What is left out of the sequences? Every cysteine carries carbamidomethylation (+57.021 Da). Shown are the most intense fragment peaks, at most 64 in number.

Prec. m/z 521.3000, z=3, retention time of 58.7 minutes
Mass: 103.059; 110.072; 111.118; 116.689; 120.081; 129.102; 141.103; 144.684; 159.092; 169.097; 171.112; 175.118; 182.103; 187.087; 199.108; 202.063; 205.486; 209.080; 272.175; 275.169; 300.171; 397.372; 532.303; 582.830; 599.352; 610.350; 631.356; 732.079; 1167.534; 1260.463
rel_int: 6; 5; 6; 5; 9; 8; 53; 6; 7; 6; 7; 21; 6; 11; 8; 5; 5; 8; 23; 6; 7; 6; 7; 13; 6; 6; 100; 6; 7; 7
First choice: KTAPPGSAVGKQPAPR
Estimated confidence: highly likely, 90%
Chemical formula: C68H116N22O20 | Calculated mass: 1560.8736 Da | Error: +2.9 ppm | Explained intensity: 61% | Cleavages seen: 5 of 15 | From protein: Death-inducer obliterator 1 (DIDO1, Q9BTC0) | Position in protein: 549-564 | Taxon: Homo sapiens
Peak assignments:
m/z 175.12: y1+
m/z 272.18: y2+
m/z 582.83: y12++
m/z 631.36: y13++
m/z 610.35: b13++
m/z 141.10: AP-CO internal
m/z 169.10: AP internal
m/z 171.11: AV internal

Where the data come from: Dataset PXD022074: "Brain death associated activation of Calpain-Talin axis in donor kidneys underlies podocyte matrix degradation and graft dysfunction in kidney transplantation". In terms of species, the sample is from Homo sapiens. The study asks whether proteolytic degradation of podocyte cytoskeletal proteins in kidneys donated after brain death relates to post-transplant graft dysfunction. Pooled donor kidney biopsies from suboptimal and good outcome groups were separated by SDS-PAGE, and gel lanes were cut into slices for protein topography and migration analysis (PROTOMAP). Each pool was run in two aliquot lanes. Recorded for this sample: run type: fraction series; material: kidney cortex biopsy, pooled; fraction: gel slice 16. Proteins were cut into peptides with trypsin. The instrument in this experiment was Q Exactive HF.